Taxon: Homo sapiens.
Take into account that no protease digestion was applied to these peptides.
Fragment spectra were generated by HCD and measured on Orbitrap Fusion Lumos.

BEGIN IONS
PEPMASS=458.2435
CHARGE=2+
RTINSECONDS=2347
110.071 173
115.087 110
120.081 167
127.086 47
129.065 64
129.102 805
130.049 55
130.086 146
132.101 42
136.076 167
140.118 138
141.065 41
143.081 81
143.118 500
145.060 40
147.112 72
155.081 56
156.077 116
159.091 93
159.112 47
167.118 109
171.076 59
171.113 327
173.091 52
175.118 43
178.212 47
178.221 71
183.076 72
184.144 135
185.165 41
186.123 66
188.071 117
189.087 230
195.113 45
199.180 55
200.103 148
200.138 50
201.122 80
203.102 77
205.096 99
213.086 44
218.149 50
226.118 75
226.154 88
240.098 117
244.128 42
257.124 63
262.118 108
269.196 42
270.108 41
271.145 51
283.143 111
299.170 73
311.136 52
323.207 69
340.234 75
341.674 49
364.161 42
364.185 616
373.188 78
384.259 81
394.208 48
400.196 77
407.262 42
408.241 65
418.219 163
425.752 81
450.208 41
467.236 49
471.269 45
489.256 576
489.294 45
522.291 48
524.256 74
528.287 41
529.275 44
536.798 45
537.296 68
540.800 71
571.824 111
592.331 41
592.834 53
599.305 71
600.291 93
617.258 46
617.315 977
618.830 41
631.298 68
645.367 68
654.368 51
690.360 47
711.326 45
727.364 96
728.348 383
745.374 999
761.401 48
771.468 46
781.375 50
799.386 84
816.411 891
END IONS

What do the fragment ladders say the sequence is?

A neutral mass of 914.472 Da follows from the precursor at m/z 458.2435 with charge 2+.

y ladder as read from the C-terminus, with water plus a proton (19.018) as the base:
y1 205.096: +186.078 = W
y2 262.118: +57.022 = G
y3 418.219: +156.101 = R
y4 489.256: +71.037 = A
y5 617.315: +128.059 = Q
y6 745.374: +128.059 = Q
y7 816.411: +71.037 = A
From the last y ion up to MH+: 99.07 = V

b series, N-terminal residue first, counted from a proton (1.007):
b2 171.113: +170.106 = a gap consistent with A + V, or G + L/I
b3 299.170: +128.057 = Q
b ion 654.368: +355.198 = an unread stretch
Going from the last b ion to the whole peptide (MH+ minus water): 243.10 = a gap consistent with D + Q, or E + N, or G + W

The peptide comes out as VAQQARGW, calculated mass 914.472 Da.

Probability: 99%
Explained peaks:
745.374	y6
617.315	y5
816.411	y7
489.256	y4
143.118	a2
728.348	y6-NH3
171.113	b2
418.219	y3
200.103	internal-AQ
262.118	y2
205.096	y1
600.291	y5-NH3
159.091	imm W
799.386	y7-NH3
373.188	y6++
400.196	y7-NH3++
299.170	b3
257.124	internal-QQ
654.368	b6